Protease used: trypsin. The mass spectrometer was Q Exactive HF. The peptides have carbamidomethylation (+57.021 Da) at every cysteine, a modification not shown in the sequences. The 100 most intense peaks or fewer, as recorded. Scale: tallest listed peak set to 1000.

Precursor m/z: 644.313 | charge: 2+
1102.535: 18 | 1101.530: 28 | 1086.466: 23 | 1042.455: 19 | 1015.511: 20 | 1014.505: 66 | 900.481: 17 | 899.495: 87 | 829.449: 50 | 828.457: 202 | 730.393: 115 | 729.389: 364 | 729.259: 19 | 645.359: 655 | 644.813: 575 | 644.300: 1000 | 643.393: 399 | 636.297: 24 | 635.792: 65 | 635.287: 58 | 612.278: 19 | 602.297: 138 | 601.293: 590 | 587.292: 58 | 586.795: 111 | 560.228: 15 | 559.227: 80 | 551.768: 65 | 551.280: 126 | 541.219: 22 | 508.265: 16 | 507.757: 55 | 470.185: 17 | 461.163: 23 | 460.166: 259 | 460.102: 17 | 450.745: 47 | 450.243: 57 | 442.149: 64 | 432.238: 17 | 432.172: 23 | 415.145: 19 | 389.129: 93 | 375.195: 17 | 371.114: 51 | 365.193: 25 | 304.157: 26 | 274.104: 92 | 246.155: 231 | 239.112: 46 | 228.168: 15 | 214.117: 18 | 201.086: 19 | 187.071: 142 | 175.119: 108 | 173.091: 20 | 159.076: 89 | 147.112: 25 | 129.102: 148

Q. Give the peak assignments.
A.
y1 +R 175.119
y2 +A 246.155
y3 +E 375.195
y5 +PE 601.293
y6 +K 729.389
y6²⁺ 365.193
y7 +V 828.457
y8 +A 899.495
y8²⁺ 450.243
y9 +D 1014.505
y9²⁺ 507.757
y10 +S 1101.530
y10²⁺ 551.280
y11²⁺ +A 586.795
b2 +DA 187.071
b3 +S 274.104
b4 +D 389.129
b5 +A 460.166
b6 +V 559.227
b10 1042.455
b4-H2O 371.114
b5-H2O 442.149
b6-H2O 541.219
a2 159.076
a5 432.172
parent-NH3²⁺ 635.792
int. EA-CO 173.091
int. EA 201.086
int. VK 228.168
y8²⁺ 13C 450.745
b6 13C 560.228
y11²⁺ 13C 587.292
y5 13C 602.297
parent-NH3²⁺ 13C 636.297
y6 13C 730.393
y9 13C 1015.511
y10 13C 1102.535

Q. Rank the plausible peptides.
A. DASDAVKPEEAR (confidence 99%)